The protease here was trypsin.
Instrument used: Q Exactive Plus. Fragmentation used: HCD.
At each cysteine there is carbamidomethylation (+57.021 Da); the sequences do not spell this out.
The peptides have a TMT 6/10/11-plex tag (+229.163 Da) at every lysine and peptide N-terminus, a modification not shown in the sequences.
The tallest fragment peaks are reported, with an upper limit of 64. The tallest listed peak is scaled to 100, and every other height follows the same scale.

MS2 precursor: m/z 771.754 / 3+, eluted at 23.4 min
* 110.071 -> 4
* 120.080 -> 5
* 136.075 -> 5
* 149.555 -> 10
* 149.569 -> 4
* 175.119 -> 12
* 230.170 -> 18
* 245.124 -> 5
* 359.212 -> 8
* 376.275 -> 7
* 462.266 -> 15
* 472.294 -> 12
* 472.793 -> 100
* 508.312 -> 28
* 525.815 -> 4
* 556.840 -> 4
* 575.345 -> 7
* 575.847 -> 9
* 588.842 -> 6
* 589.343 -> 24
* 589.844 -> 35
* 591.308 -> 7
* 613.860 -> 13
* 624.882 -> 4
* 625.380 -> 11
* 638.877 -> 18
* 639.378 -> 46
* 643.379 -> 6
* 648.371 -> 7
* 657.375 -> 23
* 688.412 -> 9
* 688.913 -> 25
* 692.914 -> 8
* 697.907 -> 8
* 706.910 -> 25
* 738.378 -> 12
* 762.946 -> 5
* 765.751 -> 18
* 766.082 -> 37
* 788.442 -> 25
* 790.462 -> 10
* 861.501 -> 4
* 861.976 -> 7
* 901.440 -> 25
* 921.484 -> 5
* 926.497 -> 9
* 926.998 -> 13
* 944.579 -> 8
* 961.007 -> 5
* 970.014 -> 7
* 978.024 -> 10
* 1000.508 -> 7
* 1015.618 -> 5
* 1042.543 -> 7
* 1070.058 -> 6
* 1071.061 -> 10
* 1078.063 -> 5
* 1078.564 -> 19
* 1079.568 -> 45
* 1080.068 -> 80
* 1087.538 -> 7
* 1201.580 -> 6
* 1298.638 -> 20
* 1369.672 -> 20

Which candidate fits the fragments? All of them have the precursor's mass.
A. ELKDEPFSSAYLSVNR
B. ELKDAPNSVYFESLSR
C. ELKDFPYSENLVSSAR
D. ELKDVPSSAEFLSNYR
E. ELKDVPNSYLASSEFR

Answer: B

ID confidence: 99%
Fragment ions:
ion	m/z
immonium F	120.080
immonium Y	136.075
y1	175.119
tag ion	230.170
y2-17	245.124
b1	359.212
y4	462.266
b2	472.294
b4^2	472.793
b5^2	508.312
b6^2	556.840
y5	591.308
b7^2	613.860
b8-18^2	648.371
b8^2	657.375
b9-18^2	697.907
b9^2	706.910
y6	738.378
precursor-18^3	765.751
precursor-17^3	766.082
b10^2	788.442
b11^2	861.976
y7	901.440
y14^2	921.484
b12^2	926.497
b12^2 isotope	926.998
b4	944.579
b13-18^2	961.007
b13^2	970.014
y15^2	978.024
y8	1000.508
b5	1015.618
y9	1087.538
y10	1201.580
y11	1298.638
y12	1369.672